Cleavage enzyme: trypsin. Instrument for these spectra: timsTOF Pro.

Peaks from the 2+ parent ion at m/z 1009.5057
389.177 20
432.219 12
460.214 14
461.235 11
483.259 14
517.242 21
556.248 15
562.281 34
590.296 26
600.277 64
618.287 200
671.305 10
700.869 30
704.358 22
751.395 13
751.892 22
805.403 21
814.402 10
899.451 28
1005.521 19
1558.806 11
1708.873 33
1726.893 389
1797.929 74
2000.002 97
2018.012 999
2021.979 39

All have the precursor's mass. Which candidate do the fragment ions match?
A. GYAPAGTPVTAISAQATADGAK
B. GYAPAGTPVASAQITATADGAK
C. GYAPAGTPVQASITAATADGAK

Answer: C

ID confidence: 0.99
What each peak is:
b4+ 389.18
b5+ 460.21
y5+ 461.24
b6+ 517.24
y6+ 562.28
a7+ 590.30
b7-H2O+ 600.28
b7+ 618.29
y15++ 700.87
y8+ 704.36
y16++ 751.40
y16++ iso1 751.89
y9+ 805.40
b9+ 814.40
y11+ 1005.52
y17+ 1558.81
y19-H2O+ 1708.87
y19+ 1726.89
y20+ 1797.93
precursor+ 2018.01